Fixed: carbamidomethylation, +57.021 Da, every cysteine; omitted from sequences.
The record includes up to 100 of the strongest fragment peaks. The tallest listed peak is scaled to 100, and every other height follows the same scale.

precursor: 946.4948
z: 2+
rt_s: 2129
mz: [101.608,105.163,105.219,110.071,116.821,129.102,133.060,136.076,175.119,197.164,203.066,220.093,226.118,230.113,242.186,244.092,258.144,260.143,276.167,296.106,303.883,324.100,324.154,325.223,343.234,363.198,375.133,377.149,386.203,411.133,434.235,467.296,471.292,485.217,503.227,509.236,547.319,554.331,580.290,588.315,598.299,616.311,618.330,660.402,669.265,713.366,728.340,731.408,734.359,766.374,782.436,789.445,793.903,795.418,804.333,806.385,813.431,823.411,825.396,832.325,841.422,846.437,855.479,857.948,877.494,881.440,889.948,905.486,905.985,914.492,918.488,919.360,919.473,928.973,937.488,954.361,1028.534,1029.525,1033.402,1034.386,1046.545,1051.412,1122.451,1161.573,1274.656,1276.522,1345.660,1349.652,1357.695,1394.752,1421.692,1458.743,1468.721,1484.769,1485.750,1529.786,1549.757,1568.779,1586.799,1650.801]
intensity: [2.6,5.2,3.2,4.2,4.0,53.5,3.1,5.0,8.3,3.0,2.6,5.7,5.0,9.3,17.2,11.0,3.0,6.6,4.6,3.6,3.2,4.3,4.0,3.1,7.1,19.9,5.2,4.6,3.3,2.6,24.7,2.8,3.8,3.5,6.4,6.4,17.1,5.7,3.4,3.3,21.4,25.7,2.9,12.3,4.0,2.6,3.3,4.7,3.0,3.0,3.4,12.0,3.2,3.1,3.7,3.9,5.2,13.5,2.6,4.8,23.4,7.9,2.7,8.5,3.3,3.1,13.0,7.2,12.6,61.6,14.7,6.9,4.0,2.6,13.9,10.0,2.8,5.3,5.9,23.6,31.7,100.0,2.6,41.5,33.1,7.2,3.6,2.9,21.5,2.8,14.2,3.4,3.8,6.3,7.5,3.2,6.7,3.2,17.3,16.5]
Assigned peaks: 175.119 -> y1 +R | 276.167 -> y2 +T | 363.198 -> y3 +S | 434.235 -> y4 +A | 547.319 -> y5 +L | 660.402 -> y6 +L | 789.445 -> y7 +E | 918.488 -> y8 +E | 1046.545 -> y9 +Q | 1161.573 -> y10 +D | 1274.656 -> y11 +L | 1421.692 -> y12 +M[+15.9949] | 1549.757 -> y13 +Q | 1650.801 -> y14 +T | 889.948 -> y15^2 +K | 242.186 -> b2 +LK | 343.234 -> b3 +T | 471.292 -> b4 +Q | 618.330 -> b5 +M[+15.9949] | 731.408 -> b6 +L | 846.437 -> b7 +D | 1345.660 -> b11 | 1458.743 -> b12 +L | 1529.786 -> b13 +A | 1028.534 -> y9-H2O | 1029.525 -> y9-NH3 | 1357.695 -> y12-CH4SO | 1485.750 -> y13-CH4SO | 766.374 -> y13-H2O^2 | 1586.799 -> y14-CH4SO | 857.948 -> y15-CH4SO^2 | 881.440 -> y15-NH3^2 | 325.223 -> b3-H2O | 554.331 -> b5-CH4SO | 782.436 -> b7-CH4SO | 1394.752 -> b12-CH4SO | 914.492 -> p-CH4SO^2 | 937.488 -> p-H2O^2 | 377.149 -> TQM[+15.9949] internal
Suggested sequence: LKTQM[+15.9949]LDQEELLASTR
Match probability: 0.99
Calculated monoisotopic mass: 1890.9721 Da; Matched intensity: 49%; Bonds covered: 15 of 15; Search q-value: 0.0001; From protein: Kinesin-1 heavy chain (KIF5B, P33176); Protein positions: 449-464; Protein's organism: Homo sapiens; Precursor neutral mass: 1890.975 Da; Residues whose order the peaks leave open: none
Looks chimeric with: ENMKLPQPPEGQCYSN [z=2] - 133.060 -> y1 | 220.093 -> y2 | 244.092 -> b2 | 375.133 -> b3 | 503.227 -> b4 | 616.311 -> b5 | 713.366 -> b6 | 841.422 -> b7 | 954.361 -> y8 | 1051.412 -> y9 | 1276.522 -> y11 | 1349.652 -> b12

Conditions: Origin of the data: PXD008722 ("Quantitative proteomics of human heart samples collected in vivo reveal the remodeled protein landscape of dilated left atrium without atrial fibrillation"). The sample was sourced from Homo sapiens. Protein digestion was performed with trypsin. Fragmentation by HCD; spectra measured on Q Exactive.